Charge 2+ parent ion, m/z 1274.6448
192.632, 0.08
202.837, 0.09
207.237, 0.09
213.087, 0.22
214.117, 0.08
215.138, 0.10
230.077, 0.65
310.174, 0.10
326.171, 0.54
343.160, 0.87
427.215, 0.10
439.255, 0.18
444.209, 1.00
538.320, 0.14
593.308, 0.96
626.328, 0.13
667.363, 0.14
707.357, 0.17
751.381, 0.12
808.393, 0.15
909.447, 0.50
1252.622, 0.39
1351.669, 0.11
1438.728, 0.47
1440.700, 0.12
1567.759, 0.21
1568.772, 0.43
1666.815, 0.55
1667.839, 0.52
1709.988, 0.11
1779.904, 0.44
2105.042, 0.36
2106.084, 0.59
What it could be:
1. NDLTPDIIVESVTEITTNPWYK (99%)
Mods: none
Calculated monoisotopic mass: 2547.2744 Da
Error: +0.2 ppm
Matched intensity: 78%
Bond coverage: 14 of 21
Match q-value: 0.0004
Source protein: UDP-glucuronosyltransferase (TRIADDRAFT_13360, B3RST3)
What each peak is: 213.087 [internal PD], 215.138 [internal LT], 230.077 [b2], 310.174 [y2], 326.171 [internal PDI], 343.160 [b3], 427.215 [internal DLTP], 439.255 [internal PDII], 444.209 [b4], 538.320 [internal PDIIV], 593.308 [y4], 667.363 [internal PDIIVE], 707.357 [y5], 808.393 [y6], 909.447 [y7], 1252.622 [y10], 1351.669 [y11], 1438.728 [y12], 1567.759 [y13], 1666.815 [y14], 1779.904 [y15], 2105.042 [y18]

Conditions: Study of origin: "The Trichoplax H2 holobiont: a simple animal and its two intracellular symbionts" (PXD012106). The analysed material came from Trichoplax sp. H2. Sample details: material: whole animals. The peptides come from proteins digested with trypsin. The mass spectrometer used was Q Exactive, with HCD as the fragmentation method.